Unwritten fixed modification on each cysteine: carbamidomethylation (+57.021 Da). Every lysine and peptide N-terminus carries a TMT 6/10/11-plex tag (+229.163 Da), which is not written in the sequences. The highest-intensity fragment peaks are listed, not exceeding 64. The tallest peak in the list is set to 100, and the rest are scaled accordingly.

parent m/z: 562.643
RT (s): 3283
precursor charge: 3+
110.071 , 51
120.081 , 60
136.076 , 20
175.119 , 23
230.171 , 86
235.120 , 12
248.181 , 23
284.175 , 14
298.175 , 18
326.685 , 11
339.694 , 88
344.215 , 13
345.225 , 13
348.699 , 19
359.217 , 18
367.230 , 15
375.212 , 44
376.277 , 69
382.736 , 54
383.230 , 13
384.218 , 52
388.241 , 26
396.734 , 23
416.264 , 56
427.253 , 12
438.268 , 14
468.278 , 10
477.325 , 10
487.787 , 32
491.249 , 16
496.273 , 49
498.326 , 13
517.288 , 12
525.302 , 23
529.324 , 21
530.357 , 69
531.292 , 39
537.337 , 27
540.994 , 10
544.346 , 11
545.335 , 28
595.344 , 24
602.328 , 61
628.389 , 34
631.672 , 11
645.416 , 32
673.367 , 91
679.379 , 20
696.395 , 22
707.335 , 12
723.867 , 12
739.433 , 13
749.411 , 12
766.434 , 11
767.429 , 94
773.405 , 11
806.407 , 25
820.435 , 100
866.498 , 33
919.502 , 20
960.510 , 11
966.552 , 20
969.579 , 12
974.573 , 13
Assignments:
- y1 +R, 175.119
- y3 +VA, 345.225
- y4 +A, 416.264
- y5 +D, 531.292
- y6 +A, 602.328
- y7 +A, 673.367
- y8 +F, 820.435
- y9 +V, 919.502
- b1 +H, 367.230
- b2 +E, 496.273
- b3 +V, 595.344
- b3(2+), 298.175
- b4 +T, 696.395
- b4(2+), 348.699
- b5 +A, 767.429
- b5(2+), 384.218
- b6 +V, 866.498
- b4-18(2+), 339.694
- b5-18(2+), 375.212
- a2, 468.278
- a5, 739.433
- Imm-H, 110.071
- Imm-F, 120.081
- tag ion, 230.171
ID: HEVTAVFAADAVAR
Match confidence: high
Chemical formula: C72[13C]4H121N20[15N]O22; Backbone bonds with an ion: 12 of 13; From protein: 2-hydroxyacyl-CoA lyase 2 (ILVBL, A0ABI7ZVR3); Protein positions: 114-127; Species: Felis catus; Observed mass: 1684.907 Da; Order taken from the database: V12-A13

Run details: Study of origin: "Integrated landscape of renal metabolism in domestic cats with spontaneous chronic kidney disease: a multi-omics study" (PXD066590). Sample species: Felis catus. Experimental condition: material: kidney medulla. Digestion enzyme: trypsin. Data acquired on Orbitrap Fusion Lumos.